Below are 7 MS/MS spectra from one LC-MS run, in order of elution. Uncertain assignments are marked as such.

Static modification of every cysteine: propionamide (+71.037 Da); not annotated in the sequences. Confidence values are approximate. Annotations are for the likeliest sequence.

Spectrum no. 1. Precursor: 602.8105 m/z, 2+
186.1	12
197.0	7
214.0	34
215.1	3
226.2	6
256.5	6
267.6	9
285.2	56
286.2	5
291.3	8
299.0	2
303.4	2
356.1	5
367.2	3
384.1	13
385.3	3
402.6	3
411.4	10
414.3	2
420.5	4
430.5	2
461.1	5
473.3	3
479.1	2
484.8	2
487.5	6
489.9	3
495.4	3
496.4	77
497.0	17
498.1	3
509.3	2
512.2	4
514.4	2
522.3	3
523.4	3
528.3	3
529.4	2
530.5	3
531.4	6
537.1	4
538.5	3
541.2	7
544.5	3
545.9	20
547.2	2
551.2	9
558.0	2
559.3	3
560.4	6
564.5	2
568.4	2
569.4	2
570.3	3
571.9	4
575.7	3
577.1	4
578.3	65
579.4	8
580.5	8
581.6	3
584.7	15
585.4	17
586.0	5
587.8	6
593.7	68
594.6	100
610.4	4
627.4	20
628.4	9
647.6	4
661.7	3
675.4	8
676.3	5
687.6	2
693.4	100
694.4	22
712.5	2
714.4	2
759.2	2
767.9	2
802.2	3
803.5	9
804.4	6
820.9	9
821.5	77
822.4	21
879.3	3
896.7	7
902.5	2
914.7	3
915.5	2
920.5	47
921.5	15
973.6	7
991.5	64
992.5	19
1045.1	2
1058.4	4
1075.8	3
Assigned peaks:
* 291.3 = y3
* 578.3 = y6
* 693.4 = y7
* 821.5 = y8
* 411.4 = y8²⁺
* 920.5 = y9
* 991.5 = y10
* 496.4 = y10²⁺
* 545.9 = y11²⁺
* 214.0 = b2
* 285.2 = b3
* 627.4 = b6
* 560.4 = y6-H2O
* 803.5 = y8-H2O
* 902.5 = y9-H2O
* 973.6 = y10-H2O
* 367.2 = b4-NH3
* 495.4 = b5-NH3
* 610.4 = b6-NH3
* 186.1 = a2
* 593.7 = p-H2O²⁺
* 579.4 = y6 isotope
* 628.4 = b6 isotope
* 694.4 = y7 isotope
* 822.4 = y8 isotope
* 921.5 = y9 isotope
* 992.5 = y10 isotope
Candidate peptides:
  NVAVKN[Deamidated]GTEGSK - 99%
Intensity explained: 65%
Protein: Glutamine ABC transporter substrate-binding protein (CPZ25_009665, A0A2A5TCN8)
Position in protein: 145-156
Protein's organism: Eubacterium maltosivorans

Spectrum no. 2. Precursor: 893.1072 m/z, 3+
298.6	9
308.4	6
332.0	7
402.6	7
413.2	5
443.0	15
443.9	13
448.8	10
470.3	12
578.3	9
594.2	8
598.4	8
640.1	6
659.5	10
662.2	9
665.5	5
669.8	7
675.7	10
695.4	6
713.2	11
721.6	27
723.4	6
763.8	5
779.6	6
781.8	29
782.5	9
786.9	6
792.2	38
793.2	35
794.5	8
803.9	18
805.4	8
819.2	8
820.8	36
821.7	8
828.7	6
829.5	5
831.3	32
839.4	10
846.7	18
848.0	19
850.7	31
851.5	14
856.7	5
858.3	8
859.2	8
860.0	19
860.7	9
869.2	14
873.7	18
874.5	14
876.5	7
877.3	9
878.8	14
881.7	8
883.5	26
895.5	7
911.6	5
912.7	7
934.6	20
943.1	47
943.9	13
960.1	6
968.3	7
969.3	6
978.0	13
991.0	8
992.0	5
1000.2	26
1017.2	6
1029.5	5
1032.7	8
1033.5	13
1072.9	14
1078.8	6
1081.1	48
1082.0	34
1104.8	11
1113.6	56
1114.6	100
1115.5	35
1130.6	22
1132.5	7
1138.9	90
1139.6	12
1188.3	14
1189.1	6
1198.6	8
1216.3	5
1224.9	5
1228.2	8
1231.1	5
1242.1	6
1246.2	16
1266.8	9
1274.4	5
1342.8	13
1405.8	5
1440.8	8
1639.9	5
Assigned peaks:
* 1033.5 = y10
* 1405.8 = y14
* 782.5 = y16²⁺
* 850.7 = y17²⁺
* 1000.2 = y20²⁺
* 721.6 = y21³⁺
* 1138.9 = y22²⁺
* 1246.2 = y24²⁺
* 831.3 = y24³⁺
* 792.2 = b7
* 1114.6 = b10
* 934.6 = y19-H2O²⁺
* 1115.5 = b10 isotope
Candidate peptides:
  VSDVDYINAHGTSTALN[Deamidated]DKGETAAVK - 45%
  VSDVDYINAHGTSTALNDKGETAAVK via the M+1 peak - 25%
  VSDVDYIN[Deamidated]AHGTSTALNDKGETAAVK - 20%
Protein: 3-oxoacyl-[acyl-carrier-protein] synthase 2 (fabF, A0A4P9C408)
Position in protein: 292-317
Protein's organism: Eubacterium maltosivorans

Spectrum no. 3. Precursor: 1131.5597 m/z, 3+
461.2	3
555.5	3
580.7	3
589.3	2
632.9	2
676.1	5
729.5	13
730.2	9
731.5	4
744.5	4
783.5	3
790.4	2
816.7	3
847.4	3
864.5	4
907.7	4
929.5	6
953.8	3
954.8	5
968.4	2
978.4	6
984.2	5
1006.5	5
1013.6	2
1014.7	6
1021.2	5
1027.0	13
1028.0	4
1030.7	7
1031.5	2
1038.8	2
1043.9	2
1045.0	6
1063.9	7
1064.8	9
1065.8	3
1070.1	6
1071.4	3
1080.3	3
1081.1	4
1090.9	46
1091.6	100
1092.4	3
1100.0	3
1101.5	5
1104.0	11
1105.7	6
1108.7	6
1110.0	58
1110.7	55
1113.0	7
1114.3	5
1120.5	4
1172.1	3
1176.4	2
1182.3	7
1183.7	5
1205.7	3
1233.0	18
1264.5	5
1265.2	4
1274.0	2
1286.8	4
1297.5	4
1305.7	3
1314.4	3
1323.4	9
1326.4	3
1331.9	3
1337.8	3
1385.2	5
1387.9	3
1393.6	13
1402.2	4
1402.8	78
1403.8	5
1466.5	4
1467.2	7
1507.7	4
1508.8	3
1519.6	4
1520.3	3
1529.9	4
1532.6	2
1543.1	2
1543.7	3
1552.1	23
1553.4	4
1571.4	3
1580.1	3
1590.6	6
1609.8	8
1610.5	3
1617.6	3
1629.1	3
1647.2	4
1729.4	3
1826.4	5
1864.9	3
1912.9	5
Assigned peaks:
* 729.5 = y6
* 929.5 = y8
* 1030.7 = y9
* 1101.5 = y10
* 1393.6 = y12
* 847.4 = y14²⁺
* 1402.8 = y24²⁺
* 461.2 = b4
* 1286.8 = b11
* 907.7 = b16²⁺
* 1552.1 = b27²⁺
* 1609.8 = b28²⁺
* 1064.8 = b18²⁺ or y27-NH3³⁺
* 1110.0 = y19-H2O²⁺ or y19-NH3²⁺
* 1233.0 = y21²⁺ or b21²⁺
Candidate peptides:
  ALEM[Oxidation]KPLETQEN[Deamidated]QVANWEYATTVPVKDDR - 30%
  ALEM[Oxidation]KPLETQENQ[Deamidated]VANWEYATTVPVKDDR - 30%
  ALEM[Oxidation]KPLETQENQVAN[Deamidated]WEYATTVPVKDDR - 10%
  ALEM[Oxidation]KPLETQ[Deamidated]ENQVANWEYATTVPVKDDR - 10%
Protein: Pyruvate:ferredoxin oxidoreductase (nifJ, A0A4P9C5U9)
Position in protein: 763-791
Protein's organism: Eubacterium maltosivorans

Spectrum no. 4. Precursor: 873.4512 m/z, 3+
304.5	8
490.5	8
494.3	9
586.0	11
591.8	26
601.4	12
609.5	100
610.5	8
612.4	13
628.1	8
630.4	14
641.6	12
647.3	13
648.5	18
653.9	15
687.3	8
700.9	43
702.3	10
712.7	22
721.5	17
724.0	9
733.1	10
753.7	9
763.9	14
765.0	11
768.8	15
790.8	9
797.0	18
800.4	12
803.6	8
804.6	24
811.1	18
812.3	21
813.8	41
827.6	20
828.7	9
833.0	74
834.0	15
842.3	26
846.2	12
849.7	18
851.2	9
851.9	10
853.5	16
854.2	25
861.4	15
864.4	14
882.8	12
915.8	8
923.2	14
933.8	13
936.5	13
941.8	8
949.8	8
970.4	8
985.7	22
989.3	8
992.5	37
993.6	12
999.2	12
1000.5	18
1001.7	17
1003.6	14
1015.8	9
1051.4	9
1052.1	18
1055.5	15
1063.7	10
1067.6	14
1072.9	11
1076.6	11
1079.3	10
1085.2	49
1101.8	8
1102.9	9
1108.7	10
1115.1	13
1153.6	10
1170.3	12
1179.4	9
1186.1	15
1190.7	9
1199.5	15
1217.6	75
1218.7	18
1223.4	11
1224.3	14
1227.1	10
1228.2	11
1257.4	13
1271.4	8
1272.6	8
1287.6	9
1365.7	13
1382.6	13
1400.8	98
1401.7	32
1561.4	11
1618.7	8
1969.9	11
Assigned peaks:
* 648.5 = y6
* 992.5 = y10
* 1217.6 = y13
* 609.5 = y13²⁺
* 1003.6 = y21²⁺
* 612.4 = b6
* 853.5 = b9
* 1000.5 = b10
* 586.0 = b12²⁺
* 1400.8 = b14
* 700.9 = b14²⁺
* 813.8 = b17²⁺
* 842.3 = b18²⁺
* 1969.9 = b21
* 985.7 = b21²⁺
* 804.6 = b17-H2O²⁺
* 833.0 = b18-H2O²⁺
* 1227.1 = b26-H2O²⁺
* 993.6 = y10 isotope
* 1218.7 = y13 isotope
* 1401.7 = b14 isotope
Candidate peptides:
  LAKGELLGAFGLTEPGAGTDASGQQTK via the M+1 peak - 90%
Intensity explained: 42%
Protein: Acyl-CoA dehydrogenase (CPZ25_015210, A0A4P9CAK9)
Position in protein: 114-140
Protein's organism: Eubacterium maltosivorans

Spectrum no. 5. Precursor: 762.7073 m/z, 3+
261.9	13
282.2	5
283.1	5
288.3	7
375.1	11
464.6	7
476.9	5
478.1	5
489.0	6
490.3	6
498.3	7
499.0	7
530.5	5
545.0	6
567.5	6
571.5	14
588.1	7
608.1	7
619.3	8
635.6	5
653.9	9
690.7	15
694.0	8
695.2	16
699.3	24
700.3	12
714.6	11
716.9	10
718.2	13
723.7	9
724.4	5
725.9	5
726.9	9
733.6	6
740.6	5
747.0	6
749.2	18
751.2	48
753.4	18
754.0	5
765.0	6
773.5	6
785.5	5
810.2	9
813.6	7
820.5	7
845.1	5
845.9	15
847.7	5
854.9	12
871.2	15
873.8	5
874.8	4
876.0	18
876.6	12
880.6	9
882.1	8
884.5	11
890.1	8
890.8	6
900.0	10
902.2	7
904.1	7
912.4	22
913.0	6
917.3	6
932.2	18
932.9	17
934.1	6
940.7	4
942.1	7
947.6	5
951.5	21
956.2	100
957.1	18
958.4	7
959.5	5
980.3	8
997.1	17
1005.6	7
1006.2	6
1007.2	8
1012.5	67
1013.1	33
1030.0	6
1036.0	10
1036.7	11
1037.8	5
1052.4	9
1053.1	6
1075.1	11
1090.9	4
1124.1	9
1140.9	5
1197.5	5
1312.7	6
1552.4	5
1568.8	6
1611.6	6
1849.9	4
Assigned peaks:
* 490.3 = y4
* 619.3 = y5
* 545.0 = y9²⁺
* 773.5 = y13²⁺
* 854.9 = y14²⁺
* 912.4 = y15²⁺
* 956.2 = y16²⁺
* 1012.5 = y17²⁺
* 261.9 = b2
* 375.1 = b3
* 1197.5 = b10
* 1005.6 = b17²⁺
* 958.4 = y8-NH3
* 845.9 = y14-H2O²⁺
* 810.2 = b7-NH3
* 959.5 = y8-NH3 isotope
Candidate peptides:
  FNLSDYSEQILNKNEVDTR via the M+1 peak - 98%
Intensity explained: 28%
Protein: Methyltransferase domain-containing protein (CPZ25_009745, A0A4P9CA13)
Position in protein: 548-566
Protein's organism: Eubacterium maltosivorans

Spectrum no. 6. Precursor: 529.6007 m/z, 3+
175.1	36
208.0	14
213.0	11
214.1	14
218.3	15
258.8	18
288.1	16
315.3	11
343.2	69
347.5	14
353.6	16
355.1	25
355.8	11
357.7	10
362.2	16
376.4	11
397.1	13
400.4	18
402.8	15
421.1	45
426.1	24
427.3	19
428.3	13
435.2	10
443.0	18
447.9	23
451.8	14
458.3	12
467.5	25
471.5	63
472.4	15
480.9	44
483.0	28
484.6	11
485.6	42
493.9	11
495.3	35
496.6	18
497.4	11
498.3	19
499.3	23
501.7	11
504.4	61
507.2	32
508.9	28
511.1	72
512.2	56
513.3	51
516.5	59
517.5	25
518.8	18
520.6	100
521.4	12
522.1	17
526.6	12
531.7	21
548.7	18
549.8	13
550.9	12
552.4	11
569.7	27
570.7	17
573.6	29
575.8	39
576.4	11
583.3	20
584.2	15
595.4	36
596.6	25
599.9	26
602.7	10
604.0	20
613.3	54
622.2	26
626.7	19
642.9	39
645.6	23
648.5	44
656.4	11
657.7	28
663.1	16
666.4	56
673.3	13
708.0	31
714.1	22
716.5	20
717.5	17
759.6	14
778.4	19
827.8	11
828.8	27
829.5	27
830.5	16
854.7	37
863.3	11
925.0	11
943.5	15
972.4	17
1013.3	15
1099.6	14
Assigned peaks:
* 175.1 = y1
* 343.2 = y3
* 716.5 = y13²⁺
* 355.1 = b4
* 357.7 = b7²⁺
* 507.2 = b10²⁺
* 622.2 = b12²⁺
* 613.3 = b12-H2O²⁺
Candidate peptides:
  GPVTDMLIDATEPAR via the M+1 peak - 99%
Intensity explained: 11%
Protein: Uncharacterized protein (CPZ25_000625, A0A4P9C3F6)
Position in protein: 389-403
Protein's organism: Eubacterium maltosivorans

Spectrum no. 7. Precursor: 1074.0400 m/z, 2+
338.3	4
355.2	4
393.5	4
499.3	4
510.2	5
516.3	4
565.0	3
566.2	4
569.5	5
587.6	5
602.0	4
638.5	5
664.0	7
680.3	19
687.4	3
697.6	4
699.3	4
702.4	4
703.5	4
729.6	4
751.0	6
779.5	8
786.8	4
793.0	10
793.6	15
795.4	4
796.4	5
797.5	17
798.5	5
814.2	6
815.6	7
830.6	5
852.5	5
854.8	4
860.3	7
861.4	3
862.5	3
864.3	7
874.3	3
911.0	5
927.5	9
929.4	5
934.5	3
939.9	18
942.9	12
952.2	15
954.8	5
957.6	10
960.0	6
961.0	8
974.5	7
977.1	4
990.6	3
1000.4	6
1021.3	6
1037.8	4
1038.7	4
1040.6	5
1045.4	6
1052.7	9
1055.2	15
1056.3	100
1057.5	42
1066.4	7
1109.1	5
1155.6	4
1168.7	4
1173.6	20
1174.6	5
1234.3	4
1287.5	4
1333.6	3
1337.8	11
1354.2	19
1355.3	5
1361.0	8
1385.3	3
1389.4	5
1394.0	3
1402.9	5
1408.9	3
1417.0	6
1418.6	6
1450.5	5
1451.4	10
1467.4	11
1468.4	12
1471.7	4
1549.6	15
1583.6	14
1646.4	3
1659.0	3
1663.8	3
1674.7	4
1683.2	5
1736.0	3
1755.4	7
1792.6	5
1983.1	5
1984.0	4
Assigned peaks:
* 565.0 = y5
* 680.3 = y6
* 793.0 = y7
* 864.3 = y8
* 1173.6 = y11
* 1287.5 = y12
* 1549.6 = y14
* 1663.8 = y15
* 961.0 = y17²⁺
* 355.2 = b3
* 860.3 = b7
* 974.5 = b8
* 1155.6 = y11-H2O
* 1056.3 = b9-NH3
* 1045.4 = a9
* 861.4 = b7 isotope
* 1057.5 = b9-NH3 isotope
* 1174.6 = y11 isotope
Candidate peptides:
  LLQENFDNVPLALDTAN[Deamidated]MK - 85%
Intensity explained: 35%
Protein: Carbon monoxide dehydrogenase (CPZ25_018700, A0A4P9CCA5)
Position in protein: 66-84
Protein's organism: Eubacterium maltosivorans

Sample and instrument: Organism(s): Eubacterium maltosivorans. Cells harvested at late exponential phase; in-stage-tip preparation with DTT reduction, acrylamide alkylation, on-tip trypsin digestion on C18 membranes; nanoLC-MS/MS on an LTQ-Orbitrap XL. Peptides were produced with trypsin as the protease. Precursors were fragmented using CID. Low-resolution MS/MS; allow 0.5 m/z on fragment masses.